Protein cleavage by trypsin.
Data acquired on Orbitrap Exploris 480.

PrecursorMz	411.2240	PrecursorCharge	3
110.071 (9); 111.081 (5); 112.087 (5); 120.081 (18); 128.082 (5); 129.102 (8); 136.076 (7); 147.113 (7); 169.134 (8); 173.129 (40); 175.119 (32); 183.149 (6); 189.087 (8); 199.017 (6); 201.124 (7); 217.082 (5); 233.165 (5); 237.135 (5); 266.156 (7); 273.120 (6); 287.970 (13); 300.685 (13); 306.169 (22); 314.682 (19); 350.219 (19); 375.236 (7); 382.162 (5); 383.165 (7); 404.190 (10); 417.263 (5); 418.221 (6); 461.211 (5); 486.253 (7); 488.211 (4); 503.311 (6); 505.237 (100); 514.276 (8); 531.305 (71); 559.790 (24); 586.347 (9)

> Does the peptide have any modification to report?
The answer is no.

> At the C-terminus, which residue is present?
R = arginine.

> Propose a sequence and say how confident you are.
LFRNPVTNDR (prob. 99%)

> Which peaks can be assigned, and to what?
Imm-R-NH3 (112.087), Imm-F (120.081), int(VT-CO) (173.129), y1 (175.119), int(VT) (201.124), a2 (233.165), b4++ (266.156), y2-NH3 (273.120), b5-NH3++ (306.169), b5++ (314.682), y3 (404.190), b3 (417.263), int(FRN) (418.221), y8++ (486.253), y4-NH3 (488.211), a4 (503.311), y4 (505.237), b4-NH3 (514.276), b4 (531.305), y9++ (559.790)